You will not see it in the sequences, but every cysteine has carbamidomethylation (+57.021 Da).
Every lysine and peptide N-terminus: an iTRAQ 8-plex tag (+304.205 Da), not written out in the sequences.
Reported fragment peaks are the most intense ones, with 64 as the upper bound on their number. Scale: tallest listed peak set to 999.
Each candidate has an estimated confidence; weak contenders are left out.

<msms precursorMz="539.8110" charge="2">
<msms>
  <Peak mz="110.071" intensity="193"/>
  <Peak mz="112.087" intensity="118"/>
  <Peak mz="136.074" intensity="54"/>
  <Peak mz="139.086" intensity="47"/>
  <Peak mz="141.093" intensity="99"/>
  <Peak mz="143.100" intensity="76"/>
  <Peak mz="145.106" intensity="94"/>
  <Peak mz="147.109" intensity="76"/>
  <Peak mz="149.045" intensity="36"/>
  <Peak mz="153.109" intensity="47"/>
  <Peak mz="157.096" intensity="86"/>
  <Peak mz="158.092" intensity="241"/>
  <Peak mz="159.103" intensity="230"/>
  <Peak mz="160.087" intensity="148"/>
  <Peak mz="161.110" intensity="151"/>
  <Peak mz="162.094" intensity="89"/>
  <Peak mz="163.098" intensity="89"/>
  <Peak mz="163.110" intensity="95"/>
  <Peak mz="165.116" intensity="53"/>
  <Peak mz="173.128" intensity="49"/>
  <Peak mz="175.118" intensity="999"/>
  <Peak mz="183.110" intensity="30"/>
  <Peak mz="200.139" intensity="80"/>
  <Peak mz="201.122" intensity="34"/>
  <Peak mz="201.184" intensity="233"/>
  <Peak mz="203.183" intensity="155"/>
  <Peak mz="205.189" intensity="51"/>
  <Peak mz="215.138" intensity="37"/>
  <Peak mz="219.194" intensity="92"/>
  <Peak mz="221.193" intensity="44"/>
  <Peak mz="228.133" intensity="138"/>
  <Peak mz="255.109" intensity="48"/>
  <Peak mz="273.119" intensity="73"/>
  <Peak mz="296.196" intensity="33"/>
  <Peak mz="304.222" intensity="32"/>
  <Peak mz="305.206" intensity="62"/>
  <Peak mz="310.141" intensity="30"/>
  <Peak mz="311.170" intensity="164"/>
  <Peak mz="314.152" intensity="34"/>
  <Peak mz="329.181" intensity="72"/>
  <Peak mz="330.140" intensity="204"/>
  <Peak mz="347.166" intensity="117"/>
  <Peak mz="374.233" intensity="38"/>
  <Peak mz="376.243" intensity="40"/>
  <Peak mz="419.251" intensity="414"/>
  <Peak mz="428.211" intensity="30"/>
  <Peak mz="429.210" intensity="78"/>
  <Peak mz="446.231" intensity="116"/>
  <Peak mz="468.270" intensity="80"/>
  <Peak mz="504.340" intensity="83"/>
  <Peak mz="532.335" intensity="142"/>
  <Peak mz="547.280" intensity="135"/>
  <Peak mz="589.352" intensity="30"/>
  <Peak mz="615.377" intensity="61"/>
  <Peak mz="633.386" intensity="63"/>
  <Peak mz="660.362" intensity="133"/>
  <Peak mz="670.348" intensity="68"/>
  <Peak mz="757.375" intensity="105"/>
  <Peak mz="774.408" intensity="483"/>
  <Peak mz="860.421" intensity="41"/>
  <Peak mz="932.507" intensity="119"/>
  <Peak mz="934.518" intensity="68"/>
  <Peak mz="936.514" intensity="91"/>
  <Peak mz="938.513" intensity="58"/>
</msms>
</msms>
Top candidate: NLTVGDR
Reliability: 99%
Modified residues: only the fixed ones
Elemental formula: C38[13C]7H79N14[15N]O15
Calculated mass: 1077.6085 Da
Precursor mass error: -1.0 ppm
Share of listed intensity explained: 42%
Residues whose order the peaks leave open: G5-D6
Fragment assignments:
m/z 112.09: immonium R-NH3
m/z 158.09: y(1)-NH3
m/z 175.12: y(1)
m/z 273.12: y(2)-NH3
m/z 305.21: cleaved tag
m/z 330.14: y(3)-NH3
m/z 347.17: y(3)
m/z 419.25: b(1)
m/z 429.21: y(4)-NH3
m/z 446.23: y(4)
m/z 504.34: a(2)
m/z 532.34: b(2)
m/z 547.28: y(5)
m/z 615.38: b(3)-H2O
m/z 633.39: b(3)
m/z 660.36: y(6)

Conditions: The sample analysed here came from Phaeodactylum tricornutum. MS/MS acquired on LTQ Orbitrap Velos.